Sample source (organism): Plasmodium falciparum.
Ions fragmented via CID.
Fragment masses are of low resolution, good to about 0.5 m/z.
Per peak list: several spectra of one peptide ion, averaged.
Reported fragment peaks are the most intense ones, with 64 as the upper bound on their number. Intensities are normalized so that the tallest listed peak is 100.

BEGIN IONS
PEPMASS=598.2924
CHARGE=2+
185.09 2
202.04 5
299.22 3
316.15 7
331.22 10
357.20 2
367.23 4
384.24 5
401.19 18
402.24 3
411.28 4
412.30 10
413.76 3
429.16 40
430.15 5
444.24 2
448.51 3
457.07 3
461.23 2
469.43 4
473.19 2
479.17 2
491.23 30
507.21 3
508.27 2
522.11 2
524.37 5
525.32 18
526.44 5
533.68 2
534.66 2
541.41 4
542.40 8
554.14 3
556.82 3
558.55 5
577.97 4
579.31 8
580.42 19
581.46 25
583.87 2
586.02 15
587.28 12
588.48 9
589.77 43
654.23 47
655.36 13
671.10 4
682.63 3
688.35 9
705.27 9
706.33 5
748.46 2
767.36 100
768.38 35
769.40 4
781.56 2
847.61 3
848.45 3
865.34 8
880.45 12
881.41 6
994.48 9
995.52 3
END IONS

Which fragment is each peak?
767.36 -> y6, 654.23 -> y5, 429.16 -> b4, 768.38 -> y6 isotope, 491.23 -> y4, 401.19 -> a4, 525.32 -> b5-NH3, 655.36 -> y5 isotope, 880.45 -> y7, 412.30 -> b4-NH3, 331.22 -> y3, 705.27 -> b6, 994.48 -> y8, 688.35 -> b6-NH3, 542.40 -> b5, 865.34 -> b7, 316.15 -> b3, 881.41 -> y7 isotope, 202.04 -> b2, 526.44 -> b5-NH3 isotope, 706.33 -> b6 isotope, 430.15 -> b4 isotope, 524.37 -> b5-H2O, 384.24 -> y6++, 411.28 -> b4-H2O, 848.45 -> b7-NH3, 995.52 -> y8 isotope, 299.22 -> b3-NH3, 185.09 -> b2-NH3, 473.19 -> y4-H2O

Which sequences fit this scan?
SNNIIYC(cam)PSK (almost certain)